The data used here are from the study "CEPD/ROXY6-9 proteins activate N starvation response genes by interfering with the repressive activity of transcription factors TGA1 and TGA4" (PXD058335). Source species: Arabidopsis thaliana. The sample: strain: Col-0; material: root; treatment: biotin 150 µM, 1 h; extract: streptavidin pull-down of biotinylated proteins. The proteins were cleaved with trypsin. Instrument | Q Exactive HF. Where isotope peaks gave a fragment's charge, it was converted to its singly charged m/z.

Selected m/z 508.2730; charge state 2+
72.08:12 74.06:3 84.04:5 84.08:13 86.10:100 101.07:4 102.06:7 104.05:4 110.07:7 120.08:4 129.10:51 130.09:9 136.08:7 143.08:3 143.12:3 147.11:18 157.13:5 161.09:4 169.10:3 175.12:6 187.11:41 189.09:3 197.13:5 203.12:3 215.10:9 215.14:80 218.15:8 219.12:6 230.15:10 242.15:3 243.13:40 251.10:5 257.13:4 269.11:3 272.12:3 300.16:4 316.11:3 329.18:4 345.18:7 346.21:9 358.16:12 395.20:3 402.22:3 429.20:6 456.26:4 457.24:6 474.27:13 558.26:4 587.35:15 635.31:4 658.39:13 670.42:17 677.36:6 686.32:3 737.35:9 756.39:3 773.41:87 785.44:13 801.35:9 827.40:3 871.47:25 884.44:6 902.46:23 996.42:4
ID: LEDALQQAK
Estimated probability: 0.99
Backbone bonds with an ion: 8 of 8
Protein match: Keratin, type II cytoskeletal 1 (KRT1, P04264)
Residues: 447-455
Organism: Homo sapiens
Peak identities:
Imm-E-H2O: 84.04
Imm-K-NH3: 84.08
Imm-L/I: 86.10
Imm-Q: 101.07
Imm-E: 102.06
y1-H2O: 129.10
y1-NH3: 130.09
y1: 147.11
a2: 215.14
y2: 218.15
internal-LQ: 242.15
b2: 243.13
internal-QQ: 257.13
internal-DAL: 300.16
internal-EDA: 316.11
y3-NH3: 329.18
y3: 346.21
b3: 358.16
b4: 429.20
y4-H2O: 456.26
y4-NH3: 457.24
y4: 474.27
y5: 587.35
y6: 658.39
y7-NH3: 756.39
y7: 773.41
y8-H2O: 884.44
y8: 902.46